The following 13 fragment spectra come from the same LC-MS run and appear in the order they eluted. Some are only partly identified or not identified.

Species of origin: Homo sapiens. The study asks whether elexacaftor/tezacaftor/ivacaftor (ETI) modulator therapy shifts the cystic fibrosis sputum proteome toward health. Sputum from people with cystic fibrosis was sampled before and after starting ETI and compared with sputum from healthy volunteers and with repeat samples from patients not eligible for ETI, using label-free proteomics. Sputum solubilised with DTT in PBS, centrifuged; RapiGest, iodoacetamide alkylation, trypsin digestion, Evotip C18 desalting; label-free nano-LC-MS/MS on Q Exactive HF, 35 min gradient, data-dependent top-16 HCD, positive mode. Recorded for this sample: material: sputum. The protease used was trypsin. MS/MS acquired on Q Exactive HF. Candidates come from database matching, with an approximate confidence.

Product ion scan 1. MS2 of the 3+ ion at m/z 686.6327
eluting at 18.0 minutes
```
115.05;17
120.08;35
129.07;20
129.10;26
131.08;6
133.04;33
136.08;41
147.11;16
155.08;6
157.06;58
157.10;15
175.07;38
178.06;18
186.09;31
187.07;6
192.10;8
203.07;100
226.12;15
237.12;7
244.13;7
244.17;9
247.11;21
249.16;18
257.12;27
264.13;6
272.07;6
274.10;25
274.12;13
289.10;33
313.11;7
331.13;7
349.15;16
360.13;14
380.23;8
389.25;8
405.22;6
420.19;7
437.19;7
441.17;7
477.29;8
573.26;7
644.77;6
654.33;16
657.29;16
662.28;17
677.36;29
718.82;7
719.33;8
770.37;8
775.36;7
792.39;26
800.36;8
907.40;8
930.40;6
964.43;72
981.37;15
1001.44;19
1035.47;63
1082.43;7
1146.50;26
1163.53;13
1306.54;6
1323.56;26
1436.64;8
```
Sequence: SDAGQYLC(+57.02)QAGDDSNSNKK (very strong)
Formula: C81H128N26O35S
Specificity: one end was not made by the enzyme
Explained peaks: 147.11 = y1+; 389.25 = y3+; 677.36 = y6+; 792.39 = y7+; 964.43 = y9+; 1035.47 = y10+; 1163.53 = y11+; 1323.56 = y12+; 662.28 = y12++; 1436.64 = y13+; 718.82 = y13++; 800.36 = y14++; 203.07 = b2+; 274.10 = b3+; 331.13 = b4+; 129.10 = y1-H2O+; 775.36 = y7-NH3+; 1146.50 = y11-NH3+; 573.26 = y11-H2O++; 1306.54 = y12-NH3+; 313.11 = b4-H2O+; 441.17 = b5-H2O+; 175.07 = a2+; 129.07 = internal-AG; 186.09 = internal-GQ; 187.07 = internal-DA; 257.12 = internal-AGQ; 274.12 = internal-LC(+57.02); 289.10 = internal-C(+57.02)Q; 349.15 = internal-GQY; 360.13 = internal-C(+57.02)QA; 405.22 = internal-QYL; 420.19 = internal-AGQY; 437.19 = internal-YLC(+57.02); 133.04 = imm(C(cam)); 136.08 = imm(Y); 719.33 = y13++ isotope

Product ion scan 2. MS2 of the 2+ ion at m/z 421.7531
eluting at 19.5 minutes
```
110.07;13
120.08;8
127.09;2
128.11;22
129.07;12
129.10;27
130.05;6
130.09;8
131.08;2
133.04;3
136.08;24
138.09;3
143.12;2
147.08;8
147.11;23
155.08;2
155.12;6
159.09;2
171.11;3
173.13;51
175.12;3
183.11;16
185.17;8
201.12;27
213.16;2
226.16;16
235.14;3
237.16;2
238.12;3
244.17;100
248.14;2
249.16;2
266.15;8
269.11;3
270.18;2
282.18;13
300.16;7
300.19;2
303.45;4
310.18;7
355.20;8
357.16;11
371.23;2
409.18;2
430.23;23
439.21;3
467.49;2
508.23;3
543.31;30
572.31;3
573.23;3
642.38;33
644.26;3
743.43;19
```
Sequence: VTVLGQ(+0.98)PK (very strong)
Formula: C38H67N9O12
Explained peaks: 147.11 = y1+; 244.17 = y2+; 430.23 = y4+; 543.31 = y5+; 642.38 = y6+; 743.43 = y7+; 201.12 = b2+; 300.19 = b3+; 129.10 = y1-H2O+; 130.09 = y1-NH3+; 226.16 = y2-H2O+; 355.20 = y3-H2O+; 183.11 = b2-H2O+; 282.18 = b3-H2O+; 173.13 = a2+; 143.12 = internal-LG-CO; 171.11 = internal-LG; 185.17 = internal-VL-CO; 213.16 = internal-VL; 270.18 = internal-VLG; 300.16 = internal-LGQ(+0.98); 371.23 = internal-TVLG

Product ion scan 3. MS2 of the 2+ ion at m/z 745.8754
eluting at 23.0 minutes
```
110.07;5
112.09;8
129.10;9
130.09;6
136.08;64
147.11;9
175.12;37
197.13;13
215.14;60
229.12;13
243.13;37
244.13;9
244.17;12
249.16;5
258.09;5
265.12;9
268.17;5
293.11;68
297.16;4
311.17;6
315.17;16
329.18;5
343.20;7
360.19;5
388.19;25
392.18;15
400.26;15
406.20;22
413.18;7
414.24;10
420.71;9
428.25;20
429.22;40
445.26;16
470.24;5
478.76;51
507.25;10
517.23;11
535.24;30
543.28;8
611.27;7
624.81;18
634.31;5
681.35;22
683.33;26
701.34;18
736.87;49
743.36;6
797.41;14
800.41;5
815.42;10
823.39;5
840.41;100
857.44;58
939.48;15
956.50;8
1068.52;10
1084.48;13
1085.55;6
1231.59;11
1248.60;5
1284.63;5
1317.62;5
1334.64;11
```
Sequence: EIYEVPWENRR (very strong)
Formula: C67H99N19O20
Specificity: one end was not made by the enzyme
Explained peaks: 175.12 = y1+; 445.26 = y3+; 857.44 = y6+; 429.22 = y6++; 956.50 = y7+; 478.76 = y7++; 1085.55 = y8+; 543.28 = y8++; 1248.60 = y9+; 624.81 = y9++; 681.35 = y10++; 243.13 = b2+; 406.20 = b3+; 535.24 = b4+; 634.31 = b5+; 743.36 = y5-NH3+; 840.41 = y6-NH3+; 420.71 = y6-NH3++; 939.48 = y7-NH3+; 470.24 = y7-NH3++; 1068.52 = y8-NH3+; 1231.59 = y9-NH3+; 388.19 = b3-H2O+; 517.23 = b4-H2O+; 215.14 = a2+; 507.25 = a4+; 736.87 = precursor-H2O++; 197.13 = internal-VP; 229.12 = internal-EV; 265.12 = internal-YE-CO; 293.11 = internal-YE; 392.18 = internal-YEV; 413.18 = internal-PWE; 683.33 = internal-PWENR; 112.09 = imm(R-NH3); 136.08 = imm(Y)

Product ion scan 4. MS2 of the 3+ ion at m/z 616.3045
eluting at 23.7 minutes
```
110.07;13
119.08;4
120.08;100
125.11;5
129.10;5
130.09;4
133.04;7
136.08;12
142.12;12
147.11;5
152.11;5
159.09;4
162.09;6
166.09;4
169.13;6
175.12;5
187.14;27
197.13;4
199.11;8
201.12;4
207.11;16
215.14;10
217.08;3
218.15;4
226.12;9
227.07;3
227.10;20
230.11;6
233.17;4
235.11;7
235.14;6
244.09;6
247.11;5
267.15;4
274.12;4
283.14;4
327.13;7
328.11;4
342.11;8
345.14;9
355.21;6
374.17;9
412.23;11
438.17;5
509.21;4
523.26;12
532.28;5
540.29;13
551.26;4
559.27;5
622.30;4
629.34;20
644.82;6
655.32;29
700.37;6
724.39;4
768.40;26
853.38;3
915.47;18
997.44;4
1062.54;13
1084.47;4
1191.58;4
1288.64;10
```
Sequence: LTQDTPEFFIDQGHAK (very strong)
Formula: C83H123N21O27
Specificity: one end was not made by the enzyme
Explained peaks: 147.11 = y1+; 218.15 = y2+; 355.21 = y3+; 412.23 = y4+; 540.29 = y5+; 655.32 = y6+; 768.40 = y7+; 915.47 = y8+; 1062.54 = y9+; 1191.58 = y10+; 1288.64 = y11+; 644.82 = y11++; 215.14 = b2+; 559.27 = b5+; 129.10 = y1-H2O+; 130.09 = y1-NH3+; 201.12 = y2-NH3+; 523.26 = y5-NH3+; 197.13 = b2-H2O+; 187.14 = a2+; 199.11 = internal-TP; 217.08 = internal-DT; 227.10 = internal-PE; 230.11 = internal-TQ; 244.09 = internal-QD; 327.13 = internal-TQD-H2O; 345.14 = internal-TQD; 374.17 = internal-PEF; 438.17 = internal-DQGH; 110.07 = imm(H); 120.08 = imm(F)

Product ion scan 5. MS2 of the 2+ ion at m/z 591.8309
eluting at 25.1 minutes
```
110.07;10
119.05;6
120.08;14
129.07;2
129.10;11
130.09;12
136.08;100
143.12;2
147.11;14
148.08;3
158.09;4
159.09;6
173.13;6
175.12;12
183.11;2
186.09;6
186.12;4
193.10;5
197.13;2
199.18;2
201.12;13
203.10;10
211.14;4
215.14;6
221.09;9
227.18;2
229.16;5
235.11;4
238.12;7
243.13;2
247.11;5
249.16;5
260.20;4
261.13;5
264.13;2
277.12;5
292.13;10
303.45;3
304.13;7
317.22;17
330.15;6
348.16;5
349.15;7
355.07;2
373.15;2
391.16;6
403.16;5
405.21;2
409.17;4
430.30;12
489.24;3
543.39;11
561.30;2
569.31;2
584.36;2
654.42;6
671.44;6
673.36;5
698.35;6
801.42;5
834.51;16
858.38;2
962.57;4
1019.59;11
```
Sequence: YGQYQLLGIK (very strong)
Formula: C56H87N13O15
Specificity: one end was not made by the enzyme
Explained peaks: 147.11 = y1+; 260.20 = y2+; 317.22 = y3+; 430.30 = y4+; 543.39 = y5+; 671.44 = y6+; 834.51 = y7+; 962.57 = y8+; 1019.59 = y9+; 221.09 = b2+; 349.15 = b3+; 129.10 = y1-H2O+; 130.09 = y1-NH3+; 654.42 = y6-NH3+; 193.10 = a2+; 158.09 = internal-GQ-CO; 186.09 = internal-GQ; 199.18 = internal-LL-CO; 227.18 = internal-LL; 264.13 = internal-QY-CO; 292.13 = internal-QY; 405.21 = internal-YQL; 136.08 = imm(Y)

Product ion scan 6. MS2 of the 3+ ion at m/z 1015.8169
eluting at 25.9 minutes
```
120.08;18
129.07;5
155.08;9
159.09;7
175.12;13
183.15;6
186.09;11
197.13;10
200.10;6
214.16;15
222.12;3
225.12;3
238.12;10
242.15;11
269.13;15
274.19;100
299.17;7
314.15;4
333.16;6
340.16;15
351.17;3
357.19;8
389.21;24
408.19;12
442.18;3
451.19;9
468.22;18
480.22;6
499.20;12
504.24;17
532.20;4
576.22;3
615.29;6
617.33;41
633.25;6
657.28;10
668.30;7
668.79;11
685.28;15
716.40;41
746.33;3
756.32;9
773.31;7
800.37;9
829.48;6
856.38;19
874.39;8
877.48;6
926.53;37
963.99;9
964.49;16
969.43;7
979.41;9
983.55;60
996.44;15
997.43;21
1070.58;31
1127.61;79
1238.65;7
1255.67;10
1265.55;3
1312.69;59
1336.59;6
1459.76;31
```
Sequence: QLGC(+57.02)GWAM(+57.02)SAPGNAQFGQGSGPIVLDDVR (weak)
Explained peaks: 175.12 = y1+; 274.19 = y2+; 389.21 = y3+; 504.24 = y4+; 617.33 = y5+; 716.40 = y6+; 829.48 = y7+; 926.53 = y8+; 983.55 = y9+; 1070.58 = y10+; 1127.61 = y11+; 1255.67 = y12+; 1312.69 = y13+; 1459.76 = y14+; 963.99 = y19++; 242.15 = b2+; 299.17 = b3+; 1238.65 = y12-NH3+; 225.12 = b2-NH3+; 442.18 = b4-NH3+; 499.20 = b5-NH3+; 685.28 = b6-NH3+; 756.32 = b7-NH3+; 214.16 = a2+; 155.08 = internal-PG; 186.09 = internal-NA; 200.10 = internal-AQ; 269.13 = internal-PGN; 314.15 = internal-NAQ; 333.16 = internal-QFG; 340.16 = internal-APGN; 468.22 = internal-PGNAQ; 615.29 = internal-PGNAQF; 120.08 = imm(F); 159.09 = imm(W); 964.49 = y19++ isotope

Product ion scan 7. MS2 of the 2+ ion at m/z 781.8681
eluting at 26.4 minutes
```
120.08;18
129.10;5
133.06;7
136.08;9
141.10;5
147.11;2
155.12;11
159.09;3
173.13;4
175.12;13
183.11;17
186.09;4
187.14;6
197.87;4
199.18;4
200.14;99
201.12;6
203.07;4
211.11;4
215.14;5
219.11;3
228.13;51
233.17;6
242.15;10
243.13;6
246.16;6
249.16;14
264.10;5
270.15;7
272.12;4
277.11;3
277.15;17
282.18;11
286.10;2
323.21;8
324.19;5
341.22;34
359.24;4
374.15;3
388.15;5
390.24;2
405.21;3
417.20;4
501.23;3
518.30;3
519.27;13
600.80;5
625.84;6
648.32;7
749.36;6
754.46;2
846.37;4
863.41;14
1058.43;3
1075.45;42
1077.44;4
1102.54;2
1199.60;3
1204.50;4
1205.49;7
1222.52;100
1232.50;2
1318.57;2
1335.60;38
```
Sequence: NLLFN(-17.03)DNTEC(+57.02)LAR (moderate)
Explained peaks: 175.12 = y1+; 246.16 = y2+; 359.24 = y3+; 519.27 = y4+; 648.32 = y5+; 749.36 = y6+; 863.41 = y7+; 1075.45 = y9+; 1222.52 = y10+; 1335.60 = y11+; 228.13 = b2+; 341.22 = b3+; 1204.50 = b10+; 846.37 = y7-NH3+; 1058.43 = y9-NH3+; 1205.49 = y10-NH3+; 1318.57 = y11-NH3+; 211.11 = b2-NH3+; 323.21 = b3-H2O+; 324.19 = b3-NH3+; 200.14 = a2+; 120.08 = imm(F)

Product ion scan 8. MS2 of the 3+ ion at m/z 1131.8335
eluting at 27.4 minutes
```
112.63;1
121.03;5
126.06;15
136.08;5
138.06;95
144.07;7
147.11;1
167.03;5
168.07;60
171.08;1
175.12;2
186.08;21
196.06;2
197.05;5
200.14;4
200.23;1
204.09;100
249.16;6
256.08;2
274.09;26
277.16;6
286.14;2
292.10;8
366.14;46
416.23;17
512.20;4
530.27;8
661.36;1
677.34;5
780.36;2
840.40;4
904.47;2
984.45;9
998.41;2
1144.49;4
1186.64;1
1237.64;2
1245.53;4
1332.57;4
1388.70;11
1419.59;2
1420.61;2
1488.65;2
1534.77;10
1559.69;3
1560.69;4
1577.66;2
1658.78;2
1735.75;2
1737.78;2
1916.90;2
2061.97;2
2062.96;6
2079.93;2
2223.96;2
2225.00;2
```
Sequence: IYVDAVIN(+0.98)HMC(+57.02)GNAVSAGTSSTC(+57.02)GSYFNPGSR (weak); IYVDAVINHMC(+57.02)GN(+0.98)AVSAGTSSTC(+57.02)GSYFNPGSR (weak)
The site of the modification is ambiguous.
Explained peaks (first sequence): 175.12 = y1+; 416.23 = y4+; 530.27 = y5+; 677.34 = y6+; 840.40 = y7+; 984.45 = y9+; 1144.49 = y10+; 1245.53 = y11+; 1332.57 = y12+; 1419.59 = y13+; 1577.66 = y15+; 1735.75 = y17+; 277.16 = b2+; 661.36 = b6+; 1488.65 = b13+; 1559.69 = b14+; 780.36 = b14++; 1658.78 = b15+; 2061.97 = b20+; 249.16 = a2+; 136.08 = imm(Y); 1560.69 = b14+ isotope

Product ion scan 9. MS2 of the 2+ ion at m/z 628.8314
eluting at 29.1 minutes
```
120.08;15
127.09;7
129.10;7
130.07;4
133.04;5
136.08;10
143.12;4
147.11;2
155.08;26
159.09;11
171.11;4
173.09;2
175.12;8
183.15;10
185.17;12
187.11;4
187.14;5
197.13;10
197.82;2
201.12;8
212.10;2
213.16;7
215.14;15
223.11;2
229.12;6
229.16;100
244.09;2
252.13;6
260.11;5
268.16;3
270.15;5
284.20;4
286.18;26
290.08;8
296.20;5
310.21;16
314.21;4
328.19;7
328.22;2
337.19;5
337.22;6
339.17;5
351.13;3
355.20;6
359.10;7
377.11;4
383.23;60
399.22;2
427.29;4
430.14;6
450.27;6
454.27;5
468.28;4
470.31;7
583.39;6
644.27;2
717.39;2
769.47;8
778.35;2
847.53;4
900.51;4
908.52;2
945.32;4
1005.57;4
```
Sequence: LTLVC(+57.02)ESAPGPI (very strong)
Formula: C55H93N13O18S
Specificity: one end was not made by the enzyme
Explained peaks: 229.16 = y2+; 286.18 = y3+; 383.23 = y4+; 454.27 = y5+; 215.14 = b2+; 328.22 = b3+; 427.29 = b4+; 268.16 = y3-H2O+; 197.13 = b2-H2O+; 310.21 = b3-H2O+; 187.14 = a2+; 127.09 = internal-PG-CO; 155.08 = internal-PG; 185.17 = internal-LV-CO; 213.16 = internal-LV; 252.13 = internal-PGP; 260.11 = internal-VC(+57.02); 290.08 = internal-C(+57.02)E; 296.20 = internal-TLV-H2O; 314.21 = internal-TLV; 359.10 = internal-C(+57.02)ES-H2O; 377.11 = internal-C(+57.02)ES; 133.04 = imm(C(cam))

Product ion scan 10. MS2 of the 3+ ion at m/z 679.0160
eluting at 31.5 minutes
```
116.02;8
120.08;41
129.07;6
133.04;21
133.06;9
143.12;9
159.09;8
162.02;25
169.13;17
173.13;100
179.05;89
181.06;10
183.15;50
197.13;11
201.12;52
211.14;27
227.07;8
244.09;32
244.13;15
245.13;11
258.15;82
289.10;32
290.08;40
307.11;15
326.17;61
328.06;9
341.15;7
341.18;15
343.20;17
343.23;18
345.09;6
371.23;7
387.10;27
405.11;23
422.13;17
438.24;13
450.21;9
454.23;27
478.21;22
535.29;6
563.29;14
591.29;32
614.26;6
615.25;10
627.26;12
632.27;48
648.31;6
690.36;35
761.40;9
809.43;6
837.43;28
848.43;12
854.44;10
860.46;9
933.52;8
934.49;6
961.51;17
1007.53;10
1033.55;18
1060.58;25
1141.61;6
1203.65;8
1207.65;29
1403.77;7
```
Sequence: SLGLPENHIVFPVPIDQC(+57.02) (very strong)
Formula: C92H143N23O27S
Specificity: one end was not made by the enzyme
Explained peaks: 179.05 = y1+; 307.11 = y2+; 422.13 = y3+; 632.27 = y5+; 201.12 = b2+; 258.15 = b3+; 371.23 = b4+; 848.43 = b8+; 961.51 = b9+; 1060.58 = b10+; 1207.65 = b11+; 1403.77 = b13+; 289.10 = y2-H2O+; 290.08 = y2-NH3+; 405.11 = y3-NH3+; 614.26 = y5-H2O+; 615.25 = y5-NH3+; 173.13 = a2+; 343.23 = a4+; 933.52 = a9+; 169.13 = internal-PV-CO; 183.15 = internal-LP-CO; 197.13 = internal-PV; 211.14 = internal-LP; 244.09 = internal-EN; 245.13 = internal-FP; 326.17 = internal-PID; 341.15 = internal-PEN; 454.23 = internal-LPEN; 478.21 = internal-PENH; 591.29 = internal-PENHI; 690.36 = internal-PENHIV; 120.08 = imm(F); 133.04 = imm(C(cam))

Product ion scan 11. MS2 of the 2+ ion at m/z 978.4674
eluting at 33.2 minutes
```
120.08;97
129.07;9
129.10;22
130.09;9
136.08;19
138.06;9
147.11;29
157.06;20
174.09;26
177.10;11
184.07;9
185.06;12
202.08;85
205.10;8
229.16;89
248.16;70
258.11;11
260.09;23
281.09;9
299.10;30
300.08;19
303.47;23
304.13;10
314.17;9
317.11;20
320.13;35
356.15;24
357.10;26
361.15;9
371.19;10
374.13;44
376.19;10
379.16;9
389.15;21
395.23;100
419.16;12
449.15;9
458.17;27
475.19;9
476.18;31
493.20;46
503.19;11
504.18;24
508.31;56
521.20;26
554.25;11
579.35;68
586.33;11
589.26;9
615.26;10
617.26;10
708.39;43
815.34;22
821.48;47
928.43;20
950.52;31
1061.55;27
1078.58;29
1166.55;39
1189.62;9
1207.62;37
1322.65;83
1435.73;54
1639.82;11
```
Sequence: NSDGFLDEQELEALFTK (very strong)
Formula: C86H130N20O32
Specificity: one end was not made by the enzyme
Explained peaks: 147.11 = y1+; 248.16 = y2+; 395.23 = y3+; 508.31 = y4+; 579.35 = y5+; 708.39 = y6+; 821.48 = y7+; 950.52 = y8+; 1078.58 = y9+; 1207.62 = y10+; 1322.65 = y11+; 1435.73 = y12+; 1639.82 = y14+; 202.08 = b2+; 317.11 = b3+; 374.13 = b4+; 521.20 = b5+; 129.10 = y1-H2O+; 130.09 = y1-NH3+; 1061.55 = y9-NH3+; 1189.62 = y10-H2O+; 184.07 = b2-H2O+; 185.06 = b2-NH3+; 299.10 = b3-H2O+; 300.08 = b3-NH3+; 357.10 = b4-NH3+; 503.19 = b5-H2O+; 504.18 = b5-NH3+; 617.26 = b6-NH3+; 174.09 = a2+; 493.20 = a5+; 177.10 = internal-GF-CO; 205.10 = internal-GF; 258.11 = internal-EQ; 260.09 = internal-SDG; 314.17 = internal-LEA; 320.13 = internal-DGF; 371.19 = internal-QEL; 376.19 = internal-FLD; 120.08 = imm(F)

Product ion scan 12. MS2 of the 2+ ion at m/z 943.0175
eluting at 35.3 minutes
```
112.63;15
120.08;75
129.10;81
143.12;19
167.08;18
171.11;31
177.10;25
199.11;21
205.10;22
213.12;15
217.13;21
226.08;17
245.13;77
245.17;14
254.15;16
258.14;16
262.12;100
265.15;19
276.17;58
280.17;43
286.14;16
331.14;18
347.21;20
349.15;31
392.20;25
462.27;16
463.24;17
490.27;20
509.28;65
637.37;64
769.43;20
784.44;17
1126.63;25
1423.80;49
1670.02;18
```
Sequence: GFGLSPTVGLTAFKPFFV (strong)
Formula: C94H137N19O22
Specificity: one end was not made by the enzyme
Explained peaks: 265.15 = y2+; 509.28 = y4+; 637.37 = y5+; 784.44 = y6+; 1126.63 = y10+; 1423.80 = y13+; 205.10 = b2+; 262.12 = b3+; 177.10 = a2+; 143.12 = internal-GL-CO; 171.11 = internal-GL; 199.11 = internal-PT; 217.13 = internal-PF-CO; 245.13 = internal-PF; 258.14 = internal-GLS; 276.17 = internal-FK; 286.14 = internal-SPT; 347.21 = internal-AFK; 392.20 = internal-PFF; 120.08 = imm(F)

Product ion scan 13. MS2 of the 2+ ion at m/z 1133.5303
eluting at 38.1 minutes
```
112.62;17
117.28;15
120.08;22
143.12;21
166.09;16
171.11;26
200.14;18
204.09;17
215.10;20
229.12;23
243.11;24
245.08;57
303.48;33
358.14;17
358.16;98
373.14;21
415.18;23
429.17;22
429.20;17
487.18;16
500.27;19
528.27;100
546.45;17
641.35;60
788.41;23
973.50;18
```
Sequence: AVIDEIFQGLDANQDEQVDF (strong)
Formula: C99H148N24O37
Specificity: one end was not made by the enzyme
Explained peaks: 166.09 = y1+; 171.11 = b2+; 528.27 = b5+; 641.35 = b6+; 788.41 = b7+; 973.50 = b9+; 143.12 = a2+; 500.27 = a5+; 358.14 = internal-NQD; 358.16 = internal-IDE; 373.14 = internal-QDE; 429.17 = internal-DANQ; 487.18 = internal-NQDE; 120.08 = imm(F)